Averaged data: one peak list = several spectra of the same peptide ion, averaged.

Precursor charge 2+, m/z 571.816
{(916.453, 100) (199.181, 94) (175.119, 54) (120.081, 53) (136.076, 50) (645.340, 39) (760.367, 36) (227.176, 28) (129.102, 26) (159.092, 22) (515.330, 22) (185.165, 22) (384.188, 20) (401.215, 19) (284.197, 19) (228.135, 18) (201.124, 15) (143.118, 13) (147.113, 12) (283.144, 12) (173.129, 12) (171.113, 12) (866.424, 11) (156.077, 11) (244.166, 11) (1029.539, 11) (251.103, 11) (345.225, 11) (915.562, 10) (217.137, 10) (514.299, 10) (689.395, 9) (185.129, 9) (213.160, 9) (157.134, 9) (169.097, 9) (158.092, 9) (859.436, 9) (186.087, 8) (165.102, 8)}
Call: IIGVDMLPER 0.99
Modifications: none | Formula: C50H87N13O15S | Monoisotopic mass: 1141.6165 Da | Taxon: Escherichia coli | Order taken from the database: P8-E9
Fragment annotation:
{(916.453, 100) [y8] (199.181, 94) [a2] (175.119, 54) [y1] (120.081, 53) [?] (136.076, 50) [?] (645.340, 39) [y5] (760.367, 36) [y6] (227.176, 28) [b2] (129.102, 26) [?] (159.092, 22) [?] (515.330, 22) [?] (185.165, 22) [?] (384.188, 20) [y3-17] (401.215, 19) [y3] (284.197, 19) [b3] (228.135, 18) [?] (201.124, 15) [?] (143.118, 13) [internal IG-28] (147.113, 12) [?] (283.144, 12) [?] (173.129, 12) [?] (171.113, 12) [internal IG] (866.424, 11) [?] (156.077, 11) [?] (244.166, 11) [?] (1029.539, 11) [y9] (251.103, 11) [?] (345.225, 11) [?] (915.562, 10) [?] (217.137, 10) [?] (514.299, 10) [y4] (689.395, 9) [?] (185.129, 9) [?] (213.160, 9) [?] (157.134, 9) [?] (169.097, 9) [?] (158.092, 9) [y1-17] (859.436, 9) [y7] (186.087, 8) [?] (165.102, 8) [?]}

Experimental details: The sample originates from Escherichia coli. Precursor fragmentation: HCD.